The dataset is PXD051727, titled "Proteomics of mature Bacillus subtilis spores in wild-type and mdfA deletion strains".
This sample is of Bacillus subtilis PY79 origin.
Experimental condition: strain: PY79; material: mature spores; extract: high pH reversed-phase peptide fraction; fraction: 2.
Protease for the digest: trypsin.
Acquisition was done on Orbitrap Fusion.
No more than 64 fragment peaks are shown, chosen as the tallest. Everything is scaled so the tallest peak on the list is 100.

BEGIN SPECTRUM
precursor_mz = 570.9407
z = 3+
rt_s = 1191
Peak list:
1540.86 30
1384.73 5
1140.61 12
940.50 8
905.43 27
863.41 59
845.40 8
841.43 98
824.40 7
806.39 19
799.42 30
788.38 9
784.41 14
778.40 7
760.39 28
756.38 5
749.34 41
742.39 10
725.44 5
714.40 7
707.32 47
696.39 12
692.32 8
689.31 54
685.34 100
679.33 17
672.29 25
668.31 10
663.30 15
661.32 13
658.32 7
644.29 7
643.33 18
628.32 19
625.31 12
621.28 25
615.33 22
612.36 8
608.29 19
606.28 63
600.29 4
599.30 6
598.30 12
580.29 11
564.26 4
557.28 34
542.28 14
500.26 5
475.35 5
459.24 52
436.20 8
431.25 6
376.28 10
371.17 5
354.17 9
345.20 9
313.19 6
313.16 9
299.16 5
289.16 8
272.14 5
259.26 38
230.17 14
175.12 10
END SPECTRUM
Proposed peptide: (+229.16)-DNM(+15.99)TVGVGAGQM(+15.99)NR 0.99
Molecular formula: C64[13C]4H116N21[15N]O25S2 | Monoisotopic mass: 1709.8028 Da | Share of listed intensity explained: 70% | Cleavages seen: 13 of 13 | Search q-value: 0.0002 | Measured neutral mass: 1709.800 Da | Residues whose order the peaks leave open: none
Assigned peaks: y1 175.12, y2 289.16, y3 436.20, y4 564.26, y5 621.28, y6 692.32, y7 749.34, y9 905.43, b1 345.20, b2 459.24, b3 606.28, b4 707.32, b5 806.39, b6 863.41, y2-17 272.14, y4-64 500.26, y5-64 557.28, y6-64 628.32, y7-64 685.34, y8-64 784.41, y9-64 841.43, y10-64 940.50, b3-64 542.28, b4-64 643.33, b4-18 689.31, b5-64 742.39, b5-18 788.38, b6-64 799.42, b6-18 845.40, a2 431.25, a4 679.33, a5 778.40, VGVG internal 313.19, tag ion 230.17